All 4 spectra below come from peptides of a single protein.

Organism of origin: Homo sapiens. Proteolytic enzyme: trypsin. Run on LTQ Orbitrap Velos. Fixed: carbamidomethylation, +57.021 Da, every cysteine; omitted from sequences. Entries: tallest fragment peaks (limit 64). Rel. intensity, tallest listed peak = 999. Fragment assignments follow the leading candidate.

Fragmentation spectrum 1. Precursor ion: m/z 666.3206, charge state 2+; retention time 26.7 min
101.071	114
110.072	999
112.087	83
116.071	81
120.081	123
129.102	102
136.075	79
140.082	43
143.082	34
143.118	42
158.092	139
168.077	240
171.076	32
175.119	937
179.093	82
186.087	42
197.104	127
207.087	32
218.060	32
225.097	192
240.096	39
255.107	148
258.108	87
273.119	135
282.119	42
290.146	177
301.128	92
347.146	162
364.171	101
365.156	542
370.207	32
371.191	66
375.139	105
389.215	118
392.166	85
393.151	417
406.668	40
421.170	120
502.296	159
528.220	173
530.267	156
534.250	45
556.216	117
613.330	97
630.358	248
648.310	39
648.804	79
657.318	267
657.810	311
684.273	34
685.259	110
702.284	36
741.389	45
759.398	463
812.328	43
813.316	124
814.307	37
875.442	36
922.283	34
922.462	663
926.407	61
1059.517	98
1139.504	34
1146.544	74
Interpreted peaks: y1 +R 175.12, y2 +D 290.15, y3 +V 389.22, y4 +L 502.30, y5 +Q 630.36, y6 +E 759.40, y7 +Y 922.46, y8 +H 1059.52, y8++ 530.27, y9 +S 1146.54, b2 +QG 186.09, b3 +S 273.12, b6 +HYE 702.28, y5-NH3 613.33, y6-H2O 741.39, b2-H2O 168.08, b3-H2O 255.11, b4-H2O 392.17, b4-NH3 393.15, b5-NH3 556.22, b6-H2O 684.27, b6-NH3 685.26, b7-H2O 812.33, b7-NH3 813.32, b7-H2O++ 406.67, b8-NH3 926.41, b10-H2O 1139.50, a1 101.07, a2 158.09, parent-H2O++ 657.32, parent-NH3++ 657.81, int SH-CO 197.10, int SH-H2O 207.09, int SH 225.10, int EQ-H2O 240.10, int EQ 258.11, int GSH 282.12, int HY 301.13, int EQL 371.19, int YEQ 421.17, imm H 110.07, imm R-NH3 112.09, imm Y 136.08
First choice: QGSHYEQLVDR (prob. 0.99)

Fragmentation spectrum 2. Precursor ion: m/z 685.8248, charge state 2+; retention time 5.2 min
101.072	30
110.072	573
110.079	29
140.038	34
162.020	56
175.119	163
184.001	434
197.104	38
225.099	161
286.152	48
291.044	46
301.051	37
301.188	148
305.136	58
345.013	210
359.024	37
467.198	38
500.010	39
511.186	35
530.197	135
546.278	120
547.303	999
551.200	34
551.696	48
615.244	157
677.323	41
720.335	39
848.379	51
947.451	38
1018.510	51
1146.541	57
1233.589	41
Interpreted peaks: y1 +R 175.12, y7 720.34, y8 +Q 848.38, y9 +V 947.45, y10 +A 1018.51, y11 +Q 1146.54, y12 +S 1233.59, b2 +HS 225.10, a2 197.10, parent-NH3++ 677.32, imm Q 101.07, imm H 110.07
First choice: HSQAVQGQSEGSR (prob. 0.99)

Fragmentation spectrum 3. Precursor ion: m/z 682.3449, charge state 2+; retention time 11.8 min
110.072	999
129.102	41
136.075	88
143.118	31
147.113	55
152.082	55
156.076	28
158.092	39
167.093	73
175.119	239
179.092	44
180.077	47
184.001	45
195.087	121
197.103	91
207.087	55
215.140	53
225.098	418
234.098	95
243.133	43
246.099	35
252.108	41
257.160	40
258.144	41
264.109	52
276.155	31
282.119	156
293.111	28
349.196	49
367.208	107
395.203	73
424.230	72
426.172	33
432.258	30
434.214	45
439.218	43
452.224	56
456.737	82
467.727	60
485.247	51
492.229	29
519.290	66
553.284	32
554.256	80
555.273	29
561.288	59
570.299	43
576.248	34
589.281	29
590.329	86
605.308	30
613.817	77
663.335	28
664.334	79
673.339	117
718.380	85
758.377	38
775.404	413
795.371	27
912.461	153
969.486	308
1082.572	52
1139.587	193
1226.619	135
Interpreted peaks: y1 +R 175.12, y4 +SAV 432.26, y5 +S 519.29, y6 +A 590.33, y7 +Q 718.38, y8 +G 775.40, y9 +H 912.46, y9++ 456.74, y10 +G 969.49, y10++ 485.25, y11 +I 1082.57, y12 +G 1139.59, y12++ 570.30, y13 +S 1226.62, y13++ 613.82, b2 +HS 225.10, b3 +G 282.12, b4 +I 395.20, b5 +G 452.22, b6 +H 589.28, y1-NH3 158.09, y2-NH3 257.16, y8-NH3 758.38, y12-H2O++ 561.29, y13-NH3++ 605.31, b2-H2O 207.09, b3-H2O 264.11, b5-H2O 434.21, a2 197.10, a4 367.21, a5 424.23, parent-H2O++ 673.34, int GH-CO 167.09, int GH 195.09, int GHG 252.11, int SGI 258.14, imm H 110.07
First choice: HSGIGHGQASSAVR (prob. 0.99)

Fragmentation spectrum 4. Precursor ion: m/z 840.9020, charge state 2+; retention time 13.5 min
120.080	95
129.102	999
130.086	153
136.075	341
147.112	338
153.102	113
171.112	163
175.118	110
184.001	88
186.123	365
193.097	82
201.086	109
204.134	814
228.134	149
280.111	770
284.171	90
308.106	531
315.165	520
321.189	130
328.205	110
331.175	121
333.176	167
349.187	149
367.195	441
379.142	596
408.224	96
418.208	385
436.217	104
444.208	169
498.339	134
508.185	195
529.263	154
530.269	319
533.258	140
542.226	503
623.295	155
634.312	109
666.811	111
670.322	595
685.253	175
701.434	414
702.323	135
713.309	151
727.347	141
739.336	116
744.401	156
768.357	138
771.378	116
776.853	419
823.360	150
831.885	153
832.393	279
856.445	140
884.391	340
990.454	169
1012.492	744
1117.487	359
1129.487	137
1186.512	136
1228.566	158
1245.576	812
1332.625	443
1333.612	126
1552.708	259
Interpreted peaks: y1 +K 147.11, y2 +G 204.13, y3 +Y 367.20, y10 1245.58, y10++ 623.30, y11 +S 1332.63, y11++ 666.81, y13 +GY 1552.71, y13++ 776.85, b2 +KG 186.12, b3 +Y 349.19, b4 +S 436.22, b6 +PT 634.31, b7 +H 771.38, b12++ 739.34, y1-H2O 129.10, y1-NH3 130.09, y10-NH3 1228.57, b3-H2O 331.18, b4-H2O 418.21, a3 321.19, a4 408.22, parent-NH3++ 832.39, imm Y 136.08
First choice: KGYSPTHREEEYGK (prob. 0.99)

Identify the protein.
Filaggrin (FLG, P20930).